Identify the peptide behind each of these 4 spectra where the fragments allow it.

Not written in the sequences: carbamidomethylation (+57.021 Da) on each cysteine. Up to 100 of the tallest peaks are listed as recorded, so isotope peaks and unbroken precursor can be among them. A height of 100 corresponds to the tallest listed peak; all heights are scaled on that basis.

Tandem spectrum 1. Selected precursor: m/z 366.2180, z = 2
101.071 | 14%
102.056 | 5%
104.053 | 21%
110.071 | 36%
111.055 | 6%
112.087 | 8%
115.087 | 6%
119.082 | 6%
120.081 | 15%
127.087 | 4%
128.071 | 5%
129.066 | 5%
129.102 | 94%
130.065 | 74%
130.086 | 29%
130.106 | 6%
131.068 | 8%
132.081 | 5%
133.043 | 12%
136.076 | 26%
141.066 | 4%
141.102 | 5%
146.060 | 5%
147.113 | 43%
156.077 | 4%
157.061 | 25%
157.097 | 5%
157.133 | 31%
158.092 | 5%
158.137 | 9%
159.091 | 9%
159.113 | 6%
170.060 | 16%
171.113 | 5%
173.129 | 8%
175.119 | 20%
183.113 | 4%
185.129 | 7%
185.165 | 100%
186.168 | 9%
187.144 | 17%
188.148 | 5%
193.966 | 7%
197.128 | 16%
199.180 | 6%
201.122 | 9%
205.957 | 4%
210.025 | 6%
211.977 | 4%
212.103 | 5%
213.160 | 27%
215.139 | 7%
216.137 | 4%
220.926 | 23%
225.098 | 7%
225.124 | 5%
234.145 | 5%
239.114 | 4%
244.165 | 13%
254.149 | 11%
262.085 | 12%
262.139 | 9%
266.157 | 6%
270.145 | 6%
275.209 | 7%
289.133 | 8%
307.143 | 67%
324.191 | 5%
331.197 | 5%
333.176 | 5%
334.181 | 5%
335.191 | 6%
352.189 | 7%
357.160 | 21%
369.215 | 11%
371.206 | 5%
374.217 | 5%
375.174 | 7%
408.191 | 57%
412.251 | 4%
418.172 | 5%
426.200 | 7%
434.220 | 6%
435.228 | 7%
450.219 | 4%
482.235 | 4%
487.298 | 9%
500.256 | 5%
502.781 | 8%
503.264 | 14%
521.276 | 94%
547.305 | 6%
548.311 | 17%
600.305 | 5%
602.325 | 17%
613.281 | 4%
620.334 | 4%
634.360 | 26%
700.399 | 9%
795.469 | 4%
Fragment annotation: 147.113 is y1+ +K; 262.139 is y2+ +D; 333.176 is y3+ +A; 434.220 is y4+ +T; 547.305 is y5+ +L; 185.129 is b2+ +AI; 129.102 is y1-H2O+; 130.086 is y1-NH3+; 157.133 is a2+; 130.106 is y1-H2O+ 13C; 158.137 is a2+ 13C
Possible peptides:
1. AILTADK	75%

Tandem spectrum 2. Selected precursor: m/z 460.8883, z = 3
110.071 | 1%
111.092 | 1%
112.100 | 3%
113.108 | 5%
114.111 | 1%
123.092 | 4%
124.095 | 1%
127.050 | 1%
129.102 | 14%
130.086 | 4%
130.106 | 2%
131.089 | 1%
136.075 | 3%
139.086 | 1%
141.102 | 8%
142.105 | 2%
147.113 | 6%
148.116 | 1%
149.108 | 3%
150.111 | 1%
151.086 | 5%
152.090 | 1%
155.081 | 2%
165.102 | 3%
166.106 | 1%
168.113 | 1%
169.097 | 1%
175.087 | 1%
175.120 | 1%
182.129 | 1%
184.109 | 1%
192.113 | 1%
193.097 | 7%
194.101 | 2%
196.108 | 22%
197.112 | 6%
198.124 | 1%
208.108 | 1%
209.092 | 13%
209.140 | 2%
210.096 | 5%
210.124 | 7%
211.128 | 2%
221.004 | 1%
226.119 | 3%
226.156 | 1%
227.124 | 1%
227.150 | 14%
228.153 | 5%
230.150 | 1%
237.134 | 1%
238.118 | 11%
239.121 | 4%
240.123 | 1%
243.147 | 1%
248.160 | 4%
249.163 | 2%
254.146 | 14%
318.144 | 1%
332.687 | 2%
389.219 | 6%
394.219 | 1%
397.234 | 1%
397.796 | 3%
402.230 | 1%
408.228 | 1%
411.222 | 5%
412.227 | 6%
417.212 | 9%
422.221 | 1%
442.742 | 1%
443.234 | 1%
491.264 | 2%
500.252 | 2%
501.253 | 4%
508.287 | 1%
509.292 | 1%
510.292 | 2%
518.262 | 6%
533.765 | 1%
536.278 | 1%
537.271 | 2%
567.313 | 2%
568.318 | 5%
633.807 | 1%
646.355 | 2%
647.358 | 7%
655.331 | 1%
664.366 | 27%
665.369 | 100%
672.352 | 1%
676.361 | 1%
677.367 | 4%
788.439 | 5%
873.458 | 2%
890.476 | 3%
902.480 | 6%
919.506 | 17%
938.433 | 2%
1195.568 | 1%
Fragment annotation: 175.120 is y1+ +R; 938.433 is y7+; 533.765 is y8++ +K; 1195.568 is y9+ +E; 633.807 is y10++ +A; 443.234 is b4+; 136.075 is imm Y
Possible peptides:
1. NAEKYAEEDRR	15%
2. GASQGPEGHASPGTK	10%
More than one sequence is compatible with the scan.

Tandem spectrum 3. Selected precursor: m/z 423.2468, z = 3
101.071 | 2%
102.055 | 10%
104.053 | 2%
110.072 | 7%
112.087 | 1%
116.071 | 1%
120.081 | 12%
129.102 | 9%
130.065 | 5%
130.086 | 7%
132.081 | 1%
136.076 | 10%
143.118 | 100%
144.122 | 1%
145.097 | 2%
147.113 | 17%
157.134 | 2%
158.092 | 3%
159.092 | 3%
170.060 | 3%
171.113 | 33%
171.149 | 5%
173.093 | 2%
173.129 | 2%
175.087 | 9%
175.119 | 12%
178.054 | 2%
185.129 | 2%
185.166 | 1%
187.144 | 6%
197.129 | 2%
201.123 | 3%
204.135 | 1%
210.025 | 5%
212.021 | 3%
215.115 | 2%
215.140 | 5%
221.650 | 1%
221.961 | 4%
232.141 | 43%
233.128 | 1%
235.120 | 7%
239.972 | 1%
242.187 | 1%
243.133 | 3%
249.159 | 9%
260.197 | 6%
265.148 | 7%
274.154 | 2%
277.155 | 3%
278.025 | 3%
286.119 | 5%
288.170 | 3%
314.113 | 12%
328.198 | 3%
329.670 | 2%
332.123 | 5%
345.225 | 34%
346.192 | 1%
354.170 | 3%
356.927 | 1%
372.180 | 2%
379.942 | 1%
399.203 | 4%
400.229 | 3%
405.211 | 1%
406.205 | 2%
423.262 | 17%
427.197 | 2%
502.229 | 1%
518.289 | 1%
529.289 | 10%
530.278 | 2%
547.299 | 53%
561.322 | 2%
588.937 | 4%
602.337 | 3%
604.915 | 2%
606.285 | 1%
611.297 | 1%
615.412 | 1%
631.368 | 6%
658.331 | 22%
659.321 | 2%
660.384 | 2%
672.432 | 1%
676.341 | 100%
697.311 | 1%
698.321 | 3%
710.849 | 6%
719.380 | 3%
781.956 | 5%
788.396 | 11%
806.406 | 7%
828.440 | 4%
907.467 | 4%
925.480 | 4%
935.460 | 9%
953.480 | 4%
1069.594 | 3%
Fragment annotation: no assignments
Possible peptides: no confident match

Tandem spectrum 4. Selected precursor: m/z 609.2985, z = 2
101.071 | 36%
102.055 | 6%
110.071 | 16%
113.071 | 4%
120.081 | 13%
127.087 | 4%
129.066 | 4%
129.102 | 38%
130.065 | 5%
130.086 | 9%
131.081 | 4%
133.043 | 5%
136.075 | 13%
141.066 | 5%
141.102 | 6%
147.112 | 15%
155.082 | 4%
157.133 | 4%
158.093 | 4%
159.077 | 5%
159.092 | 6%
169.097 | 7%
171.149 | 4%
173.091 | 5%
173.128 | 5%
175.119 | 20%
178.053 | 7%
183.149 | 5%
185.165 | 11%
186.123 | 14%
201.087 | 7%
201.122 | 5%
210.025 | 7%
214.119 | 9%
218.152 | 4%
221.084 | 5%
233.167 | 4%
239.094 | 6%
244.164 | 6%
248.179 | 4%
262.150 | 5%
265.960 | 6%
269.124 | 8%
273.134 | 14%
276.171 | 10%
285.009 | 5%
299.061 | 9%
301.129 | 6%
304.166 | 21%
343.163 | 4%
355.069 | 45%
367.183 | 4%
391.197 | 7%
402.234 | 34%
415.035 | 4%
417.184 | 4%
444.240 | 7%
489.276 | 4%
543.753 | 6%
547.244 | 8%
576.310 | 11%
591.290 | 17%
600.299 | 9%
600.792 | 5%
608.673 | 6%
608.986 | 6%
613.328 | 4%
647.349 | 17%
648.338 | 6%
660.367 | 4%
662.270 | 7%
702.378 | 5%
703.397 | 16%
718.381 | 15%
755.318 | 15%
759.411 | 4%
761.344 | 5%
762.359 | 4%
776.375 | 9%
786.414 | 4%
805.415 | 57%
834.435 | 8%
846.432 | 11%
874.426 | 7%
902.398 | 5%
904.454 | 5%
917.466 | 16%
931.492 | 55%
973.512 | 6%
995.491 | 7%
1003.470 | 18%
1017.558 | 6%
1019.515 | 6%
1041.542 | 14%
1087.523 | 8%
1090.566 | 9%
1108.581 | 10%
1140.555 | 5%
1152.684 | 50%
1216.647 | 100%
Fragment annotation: 147.112 is y1+ +K; 218.152 is y2+ +A; 702.378 is y6+; 759.411 is y7+ +G; 846.432 is y8+ +S; 917.466 is y9+ +A; 301.129 is b2+ +NW; 129.102 is y1-H2O+; 130.086 is y1-NH3+; 201.122 is y2-NH3+; 273.134 is a2+; 600.299 is p-H2O++; 600.792 is p-NH3++; 101.071 is imm Q; 159.092 is imm W
Possible peptides:
1. NWASGQDLQAK	75%

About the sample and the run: Organism: Mus musculus. The digestion used trypsin. Note that fragments of known charge are reported as if singly charged.